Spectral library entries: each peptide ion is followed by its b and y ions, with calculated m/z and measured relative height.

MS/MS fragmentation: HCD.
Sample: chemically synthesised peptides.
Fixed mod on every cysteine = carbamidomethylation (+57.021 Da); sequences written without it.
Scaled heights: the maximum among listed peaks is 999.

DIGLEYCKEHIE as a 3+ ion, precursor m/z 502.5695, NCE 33
148.060 | 346 y1
229.118 | 388 b2
261.145 | 410 y2
286.140 | 76 b3
398.203 | 244 y3
408.189 | 56 y6^2
489.721 | 281 y7^2
490.231 | 154 b8^2
527.246 | 145 y4
554.242 | 267 y8^2
554.753 | 102 b9^2
610.784 | 92 y9^2
639.295 | 999 y10^2
655.341 | 173 y5
815.372 | 322 y6
978.435 | 384 y7
979.455 | 210 b8
1107.478 | 246 y8
1108.498 | 106 b9

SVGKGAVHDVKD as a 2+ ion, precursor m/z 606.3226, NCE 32
262.140 | 960 y2
361.208 | 568 y3
426.222 | 999 b9^2
475.756 | 410 b10^2
513.272 | 816 y10^2
539.804 | 483 b11^2
840.421 | 769 y8
851.437 | 711 b9
950.505 | 493 b10
1025.537 | 429 y10

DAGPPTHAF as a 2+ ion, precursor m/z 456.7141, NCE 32
166.086 | 202 y1
187.071 | 536 b2
237.123 | 58 y2
244.093 | 150 b3
286.645 | 29 y5^2
335.171 | 500 y6^2
341.146 | 19 b4
363.682 | 24 y7^2
374.175 | 322 b8^2
374.182 | 322 y3
475.230 | 107 y4
572.283 | 999 y5
669.336 | 573 y6
726.357 | 348 y7

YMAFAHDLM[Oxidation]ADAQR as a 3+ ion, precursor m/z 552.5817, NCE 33
175.119 | 454 y1
295.111 | 340 b2
303.178 | 35 y2
366.148 | 63 b3
374.215 | 459 y3
418.673 | 13 b7^2
489.242 | 132 y4
513.217 | 23 b4
536.746 | 683 y9^2
560.279 | 323 y5
572.264 | 354 y10^2
645.798 | 263 y11^2
681.317 | 999 y12^2
707.314 | 178 y6
746.837 | 305 y13^2
820.398 | 207 y7
836.340 | 30 b7
935.425 | 326 y8
949.424 | 12 b8
1072.484 | 107 y9
1143.521 | 39 y10

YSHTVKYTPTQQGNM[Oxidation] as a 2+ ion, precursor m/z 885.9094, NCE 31
166.053 | 531 y1
280.096 | 407 y2
337.118 | 427 y3
388.162 | 359 b3
465.176 | 374 y4
489.209 | 444 b4
588.278 | 439 b5
589.796 | 79 b10^2
593.235 | 161 y5
653.825 | 161 b11^2
694.282 | 63 y6
716.373 | 190 b6
717.854 | 182 b12^2
746.365 | 80 b13^2
760.862 | 210 y13^2
791.335 | 813 y7
803.386 | 289 b14^2
804.378 | 333 y14^2
879.436 | 359 b7
892.383 | 183 y8
980.484 | 999 b8
1077.536 | 63 b9
1178.584 | 150 b10
1183.541 | 270 y10
1282.610 | 163 y11
1306.643 | 304 b11
1383.657 | 152 y12
1434.701 | 290 b12
1491.723 | 87 b13

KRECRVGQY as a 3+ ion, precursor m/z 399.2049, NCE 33
182.081 | 675 y1
365.693 | 341 b5^2
443.737 | 999 b7^2
507.767 | 777 b8^2
574.277 | 125 b4

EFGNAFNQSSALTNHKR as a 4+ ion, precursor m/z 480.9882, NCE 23
175.119 | 57 y1
277.118 | 29 b2
303.214 | 26 y2
328.185 | 44 y5^2
384.727 | 99 y6^2
419.222 | 86 y11^3
420.246 | 240 y7^2
463.762 | 667 y8^2
468.244 | 106 y12^3
491.923 | 44 y13^3
507.278 | 999 y9^2
519.220 | 241 b5
571.307 | 357 y10^2
628.329 | 655 y11^2
655.363 | 75 y5
666.288 | 41 b6
737.381 | 43 y13^2
768.448 | 31 y6
780.331 | 24 b7
1013.549 | 29 y9

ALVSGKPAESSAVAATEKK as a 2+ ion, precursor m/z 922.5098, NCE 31
147.113 | 27 y1
185.128 | 312 b2
275.208 | 129 y2
284.197 | 157 b3
371.229 | 116 b4
404.250 | 36 y3
428.250 | 73 b5
505.298 | 75 y4
514.275 | 15 b11^2
549.793 | 11 b12^2
556.345 | 100 b6
576.335 | 77 y5
599.327 | 16 b13^2
634.846 | 14 b14^2
644.841 | 72 y13^2
647.372 | 127 y6
653.398 | 24 b7
670.364 | 13 b15^2
708.888 | 61 y14^2
724.435 | 12 b8
737.399 | 39 y15^2
746.441 | 38 y7
780.915 | 92 y16^2
817.478 | 26 y8
830.449 | 80 y17^2
853.478 | 31 b9
886.991 | 11 y18^2
904.510 | 33 y9
991.542 | 88 y10
1027.542 | 11 b11
1098.579 | 41 b12
1120.584 | 39 y11
1191.622 | 49 y12
1197.647 | 29 b13
1268.684 | 27 b14
1288.674 | 999 y13
1339.722 | 26 b15
1416.769 | 17 y14
1440.769 | 16 b16
1473.791 | 45 y15
1560.823 | 75 y16
1569.812 | 24 b17

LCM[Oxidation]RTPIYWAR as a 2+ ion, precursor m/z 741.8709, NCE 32
175.119 | 999 y1
246.156 | 136 y2
274.122 | 256 b2
432.235 | 145 y3
531.796 | 171 y8^2
678.306 | 133 b5
805.436 | 915 y6
906.483 | 525 y7
1051.506 | 210 b8

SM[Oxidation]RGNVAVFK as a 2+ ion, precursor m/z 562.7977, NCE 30
147.113 | 611 y1
294.181 | 999 y2
331.158 | 71 b6^2
366.677 | 163 b7^2
393.250 | 119 y3
416.211 | 88 b8^2
464.287 | 33 y4
489.745 | 271 b9^2
661.309 | 112 b6
732.346 | 428 b7
734.420 | 41 y7
831.414 | 904 b8
978.483 | 487 b9

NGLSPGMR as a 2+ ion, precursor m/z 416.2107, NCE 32
172.072 | 378 b2
175.119 | 96 y1
230.620 | 161 y4^2
274.136 | 51 y5^2
285.156 | 241 b3
306.159 | 14 y2
363.181 | 89 y3
372.188 | 24 b4
460.234 | 817 y4
547.266 | 999 y5
660.350 | 169 y6
717.371 | 128 y7